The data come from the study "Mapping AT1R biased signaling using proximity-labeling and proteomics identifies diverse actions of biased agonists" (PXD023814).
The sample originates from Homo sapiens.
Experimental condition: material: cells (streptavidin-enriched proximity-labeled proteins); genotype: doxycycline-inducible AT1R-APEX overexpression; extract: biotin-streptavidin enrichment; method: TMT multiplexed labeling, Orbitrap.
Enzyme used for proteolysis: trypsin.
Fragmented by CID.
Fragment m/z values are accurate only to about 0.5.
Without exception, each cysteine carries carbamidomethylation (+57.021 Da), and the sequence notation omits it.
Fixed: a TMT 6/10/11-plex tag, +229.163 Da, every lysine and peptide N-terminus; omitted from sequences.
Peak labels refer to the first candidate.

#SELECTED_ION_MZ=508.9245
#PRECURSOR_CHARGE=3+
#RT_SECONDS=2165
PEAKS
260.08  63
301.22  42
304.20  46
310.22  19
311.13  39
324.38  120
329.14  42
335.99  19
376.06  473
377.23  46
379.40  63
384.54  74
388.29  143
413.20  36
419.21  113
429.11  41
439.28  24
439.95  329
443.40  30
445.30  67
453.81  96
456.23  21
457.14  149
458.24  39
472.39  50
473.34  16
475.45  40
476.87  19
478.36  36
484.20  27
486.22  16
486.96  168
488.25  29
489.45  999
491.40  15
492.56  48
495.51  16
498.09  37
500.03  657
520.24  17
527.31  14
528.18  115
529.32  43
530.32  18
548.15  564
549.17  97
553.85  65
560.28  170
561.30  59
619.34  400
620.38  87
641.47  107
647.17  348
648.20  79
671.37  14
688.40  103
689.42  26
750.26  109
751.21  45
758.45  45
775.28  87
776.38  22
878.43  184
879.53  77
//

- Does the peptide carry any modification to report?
  No reportable modification.

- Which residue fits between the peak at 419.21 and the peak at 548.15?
  The spacing comes out at 128.94. That corresponds to glutamate (E), residue mass 129.04.

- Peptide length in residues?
  Residues: 10.

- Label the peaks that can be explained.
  {"y(2) +ER": 304.20, "y(3) +D": 419.21, "y(4) +E": 548.15, "y(5) +V": 647.17, "y(5)^2+": 324.38, "y(6) +Q": 775.28, "y(6)^2+": 388.29, "y(7)^2+ +M": 453.81, "b(3) +EIF": 619.34, "b(4) +M": 750.26, "b(5) +Q": 878.43, "b(5)^2+": 439.95, "b(6)^2+ +V": 489.45, "b(7)^2+ +E": 553.85, "y(4) isotope": 549.17, "b(3) isotope": 620.38, "y(5) isotope": 648.20, "b(4) isotope": 751.21, "y(6) isotope": 776.38, "b(5) isotope": 879.53}

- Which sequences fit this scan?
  {"EIFMQVEDER": 0.99}

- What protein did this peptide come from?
  Myosin-10 (MYH10, P35580), residues 1853 to 1862.

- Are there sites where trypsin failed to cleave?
  Count: 0.